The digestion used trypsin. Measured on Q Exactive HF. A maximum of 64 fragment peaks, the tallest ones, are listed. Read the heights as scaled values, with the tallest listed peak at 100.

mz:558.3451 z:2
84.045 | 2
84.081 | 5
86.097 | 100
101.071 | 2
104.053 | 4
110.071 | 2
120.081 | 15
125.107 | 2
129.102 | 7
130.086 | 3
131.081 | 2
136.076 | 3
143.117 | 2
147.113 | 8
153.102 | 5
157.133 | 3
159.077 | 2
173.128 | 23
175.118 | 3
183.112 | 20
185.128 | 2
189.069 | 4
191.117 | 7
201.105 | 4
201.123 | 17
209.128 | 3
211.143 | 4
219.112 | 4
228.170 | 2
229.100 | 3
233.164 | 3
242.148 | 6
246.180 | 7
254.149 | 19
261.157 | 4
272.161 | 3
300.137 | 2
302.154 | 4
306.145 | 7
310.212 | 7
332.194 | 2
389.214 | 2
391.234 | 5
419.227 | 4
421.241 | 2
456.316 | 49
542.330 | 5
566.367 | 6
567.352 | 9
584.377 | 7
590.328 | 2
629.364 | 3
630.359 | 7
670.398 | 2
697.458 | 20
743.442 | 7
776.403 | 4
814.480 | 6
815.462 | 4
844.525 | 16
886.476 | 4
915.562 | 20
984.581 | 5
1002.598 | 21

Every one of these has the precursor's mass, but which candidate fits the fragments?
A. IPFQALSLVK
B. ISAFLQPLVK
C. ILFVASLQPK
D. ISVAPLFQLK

Candidate B: ISAFLQPLVK.

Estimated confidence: secure
Annotation: immonium Q-NH3 = 84.045, immonium K-NH3 = 84.081, immonium L/I = 86.097, immonium Q = 101.071, immonium F = 120.081, y1-H2O = 129.102, y1-NH3 = 130.086, int(SA-CO) = 131.081, y1 = 147.113, int(SA) = 159.077, a2 = 173.128, b2-H2O = 183.112, int(AF-CO) = 191.117, b2 = 201.123, int(PL) = 211.143, int(AF) = 219.112, y2-H2O = 228.170, int(FL-CO) = 233.164, int(LQ) = 242.148, y2 = 246.180, b3-H2O = 254.149, int(FL) = 261.157, b3 = 272.161, int(SAF) = 306.145, int(PLV) = 310.212, int(AFL) = 332.194, int(FLQ) = 389.214, a4 = 391.234, b4 = 419.227, y4 = 456.316, y5-NH3 = 567.352, y5 = 584.377, y6 = 697.458, y7 = 844.525, y8 = 915.562, y9-H2O = 984.581, y9 = 1002.598
Further peaks fit a co-eluting peptide: MGLAINELVR/2 at m/z 558.32, with y1 = 175.118, b2 = 189.069, b3 = 302.154, y5 = 630.359, y6 = 743.442, y7 = 814.480